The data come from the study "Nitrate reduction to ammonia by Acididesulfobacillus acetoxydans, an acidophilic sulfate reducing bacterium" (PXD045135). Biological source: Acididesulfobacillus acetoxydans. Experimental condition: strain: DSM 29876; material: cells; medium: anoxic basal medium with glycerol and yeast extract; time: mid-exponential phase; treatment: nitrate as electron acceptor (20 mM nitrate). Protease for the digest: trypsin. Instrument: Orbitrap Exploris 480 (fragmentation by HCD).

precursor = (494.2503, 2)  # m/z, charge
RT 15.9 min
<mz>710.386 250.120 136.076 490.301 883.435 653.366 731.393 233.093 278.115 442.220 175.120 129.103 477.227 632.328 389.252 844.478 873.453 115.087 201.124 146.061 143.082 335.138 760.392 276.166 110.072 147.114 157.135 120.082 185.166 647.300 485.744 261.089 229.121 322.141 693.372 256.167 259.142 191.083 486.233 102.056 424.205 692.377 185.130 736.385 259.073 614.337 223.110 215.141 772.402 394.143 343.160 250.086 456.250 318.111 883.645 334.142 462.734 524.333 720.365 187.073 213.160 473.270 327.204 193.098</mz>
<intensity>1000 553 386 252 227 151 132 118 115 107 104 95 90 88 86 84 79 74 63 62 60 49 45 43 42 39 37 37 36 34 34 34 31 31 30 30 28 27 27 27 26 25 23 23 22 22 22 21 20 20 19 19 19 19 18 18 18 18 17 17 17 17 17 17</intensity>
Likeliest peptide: NYGYTLTR, probability 0.99
Precursor mass error: +3.9 ppm
Bond coverage: 7 of 7
From protein: Aminotransferase (DEACI_0361, A0A8S0XCI3)
Protein's organism: Acididesulfobacillus acetoxydans
Measured neutral mass: 986.486 Da
Residues the ladder does not order: none
Assignments: {"136.076": "Imm-Y", "175.120": "y1", "215.141": "internal TL", "250.120": "a2", "259.142": "y2-17", "261.089": "b2-17", "276.166": "y2", "278.115": "b2", "318.111": "b3-17", "322.141": "internal GYT", "335.138": "b3", "389.252": "y3", "473.270": "y4-17", "490.301": "y4", "653.366": "y5", "692.377": "y6-18", "710.386": "y6", "873.453": "y7"}